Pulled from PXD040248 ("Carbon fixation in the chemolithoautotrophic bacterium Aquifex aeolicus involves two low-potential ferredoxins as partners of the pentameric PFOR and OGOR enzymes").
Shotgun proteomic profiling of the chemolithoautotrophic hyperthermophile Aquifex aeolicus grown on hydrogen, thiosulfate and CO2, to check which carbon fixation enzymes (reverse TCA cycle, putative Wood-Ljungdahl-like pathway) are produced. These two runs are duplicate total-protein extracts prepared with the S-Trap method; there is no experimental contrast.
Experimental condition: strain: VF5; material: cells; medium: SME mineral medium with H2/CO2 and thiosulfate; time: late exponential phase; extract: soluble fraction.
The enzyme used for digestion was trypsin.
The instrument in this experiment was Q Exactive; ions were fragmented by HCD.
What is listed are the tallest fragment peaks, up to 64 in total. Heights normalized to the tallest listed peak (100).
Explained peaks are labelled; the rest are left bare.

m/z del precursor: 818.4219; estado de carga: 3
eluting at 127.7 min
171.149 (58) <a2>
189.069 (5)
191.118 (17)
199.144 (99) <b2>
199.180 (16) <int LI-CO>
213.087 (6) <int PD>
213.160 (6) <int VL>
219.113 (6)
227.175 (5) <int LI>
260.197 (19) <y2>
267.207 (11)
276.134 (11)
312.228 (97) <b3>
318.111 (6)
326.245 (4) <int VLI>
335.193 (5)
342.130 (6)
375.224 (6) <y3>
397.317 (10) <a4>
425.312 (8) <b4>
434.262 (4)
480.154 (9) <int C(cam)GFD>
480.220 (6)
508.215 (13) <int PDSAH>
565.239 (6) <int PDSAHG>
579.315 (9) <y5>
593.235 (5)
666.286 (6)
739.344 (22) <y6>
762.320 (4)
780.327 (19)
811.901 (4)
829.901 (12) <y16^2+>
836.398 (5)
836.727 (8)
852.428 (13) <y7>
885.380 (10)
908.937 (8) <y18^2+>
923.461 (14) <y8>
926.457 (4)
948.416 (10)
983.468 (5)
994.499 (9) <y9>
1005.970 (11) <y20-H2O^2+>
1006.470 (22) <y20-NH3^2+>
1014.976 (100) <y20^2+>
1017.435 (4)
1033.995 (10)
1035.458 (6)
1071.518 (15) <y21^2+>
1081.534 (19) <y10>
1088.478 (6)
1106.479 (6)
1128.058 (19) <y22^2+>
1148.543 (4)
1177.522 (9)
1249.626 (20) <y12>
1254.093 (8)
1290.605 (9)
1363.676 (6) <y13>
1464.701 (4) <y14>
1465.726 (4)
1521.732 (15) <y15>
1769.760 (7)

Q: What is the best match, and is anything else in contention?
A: VVLIPDSAHGTNPASAAIC(cam)GFDIK 99%

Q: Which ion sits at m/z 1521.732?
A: For m/z 1521.732, the assignment is y15: the last 15 residues (GTNPASAAICGFDIK), charge 1+.

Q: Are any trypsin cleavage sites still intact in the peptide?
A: Count: 0.

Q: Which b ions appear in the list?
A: b2, b3 and b4.